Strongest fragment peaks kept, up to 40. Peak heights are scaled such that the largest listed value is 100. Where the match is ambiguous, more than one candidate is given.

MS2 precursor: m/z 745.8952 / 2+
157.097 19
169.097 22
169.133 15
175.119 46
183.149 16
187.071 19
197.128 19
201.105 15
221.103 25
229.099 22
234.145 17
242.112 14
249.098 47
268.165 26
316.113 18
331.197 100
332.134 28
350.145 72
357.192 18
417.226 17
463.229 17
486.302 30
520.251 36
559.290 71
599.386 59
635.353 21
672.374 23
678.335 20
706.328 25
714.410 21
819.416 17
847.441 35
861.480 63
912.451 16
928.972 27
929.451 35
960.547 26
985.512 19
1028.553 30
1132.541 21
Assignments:
* 234.145 = y(2) +SK
* 331.197 = y(3) +P
* 559.290 = y(5) +PM
* 672.374 = y(6) +L
* 1028.553 = y(9) +GWI
* 249.098 = b(2) +[-17.0265]-QH
* 350.145 = b(3) +T
* 463.229 = b(4) +L
* 520.251 = b(5) +G
* 706.328 = b(6) +W
* 819.416 = b(7) +I
* 332.134 = b(3)-H2O
* 221.103 = a(2)
* 678.335 = a(6)
* 201.105 = internal-PM-CO
* 229.099 = internal-PM
* 357.192 = internal-LGW
Proposed sequence: [-17.0265]-QHTLGWILPMPSK - 0.99
Modifications: cyclisation to pyroglutamate on the N-terminus; Chemical formula: C70H107N17O17S; Calculated mass: 1489.7752 Da; Mass error: +0.5 ppm; Protein match: Na(+)-translocating NADH-quinone reductase subunit A (nqrA, Q5LLJ1); Taxon: Ruegeria pomeroyi; Measured neutral mass: 1489.776 Da; Order taken from the database: Q1-H2, P9-M10, S12-K13
Likely co-fragmented peptide: GVSGPMVFDLPLTR [z=2] - b(2) 157.097, y(1) 175.119, y(4) 486.302, y(5) 599.386, y(6) 714.410, y(7) 861.480, y(8) 960.547

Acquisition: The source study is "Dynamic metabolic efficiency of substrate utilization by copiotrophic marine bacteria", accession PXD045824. The study's record names Alteromonas macleodii and Ruegeria pomeroyi DSS-3. The sample: strain: DSS-3; material: cells; medium: acetate. The enzyme used for digestion was trypsin. Spectrometer: Orbitrap Fusion.